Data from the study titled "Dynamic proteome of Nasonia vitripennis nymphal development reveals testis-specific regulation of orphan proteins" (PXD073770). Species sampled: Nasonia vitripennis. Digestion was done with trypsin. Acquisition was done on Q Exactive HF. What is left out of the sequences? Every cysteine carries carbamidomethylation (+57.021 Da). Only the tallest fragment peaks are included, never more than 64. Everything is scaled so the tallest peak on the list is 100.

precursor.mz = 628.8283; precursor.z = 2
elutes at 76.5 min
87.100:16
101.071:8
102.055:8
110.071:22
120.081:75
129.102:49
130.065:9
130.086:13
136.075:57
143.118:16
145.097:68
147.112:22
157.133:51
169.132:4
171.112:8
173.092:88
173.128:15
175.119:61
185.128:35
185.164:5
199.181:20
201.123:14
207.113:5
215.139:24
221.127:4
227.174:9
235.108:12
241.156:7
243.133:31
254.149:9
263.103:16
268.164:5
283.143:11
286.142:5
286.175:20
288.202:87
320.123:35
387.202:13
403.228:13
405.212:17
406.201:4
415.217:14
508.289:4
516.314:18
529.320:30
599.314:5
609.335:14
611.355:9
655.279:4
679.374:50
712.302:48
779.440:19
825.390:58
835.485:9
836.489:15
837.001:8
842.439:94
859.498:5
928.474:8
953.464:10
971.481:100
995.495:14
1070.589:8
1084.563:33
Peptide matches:
  TAIEYYLDLR | confident
Modified residues: none
Formula: C58H89N13O18
Monoisotopic mass: 1255.6449 Da
Precursor mass error: -2.2 ppm
Explained intensity: 55%
Backbone bonds with an ion: 8 of 9
Order not fixed by the main ion series: T1-A2
What each peak is:
87.100:16 "?"
101.071:8 "?"
102.055:8 "Imm-E"
110.071:22 "?"
120.081:75 "?"
129.102:49 "?"
130.065:9 "?"
130.086:13 "?"
136.075:57 "Imm-Y"
143.118:16 "?"
145.097:68 "a2"
147.112:22 "?"
157.133:51 "int AI-CO"
169.132:4 "?"
171.112:8 "?"
173.092:88 "b2"
173.128:15 "?"
175.119:61 "y1"
185.128:35 "int AI"
185.164:5 "?"
199.181:20 "?"
201.123:14 "?"
207.113:5 "?"
215.139:24 "int IE-CO"
221.127:4 "?"
227.174:9 "?"
235.108:12 "?"
241.156:7 "?"
243.133:31 "int IE"
254.149:9 "?"
263.103:16 "?"
268.164:5 "b3-H2O"
283.143:11 "?"
286.142:5 "?"
286.175:20 "b3"
288.202:87 "y2"
320.123:35 "?"
387.202:13 "?"
403.228:13 "y3"
405.212:17 "?"
406.201:4 "?"
415.217:14 "b4"
508.289:4 "?"
516.314:18 "y4"
529.320:30 "?"
599.314:5 "?"
609.335:14 "?"
611.355:9 "?"
655.279:4 "?"
679.374:50 "y5"
712.302:48 "?"
779.440:19 "?"
825.390:58 "?"
835.485:9 "?"
836.489:15 "?"
837.001:8 "?"
842.439:94 "y6"
859.498:5 "?"
928.474:8 "?"
953.464:10 "y7-H2O"
971.481:100 "y7"
995.495:14 "?"
1070.589:8 "?"
1084.563:33 "y8"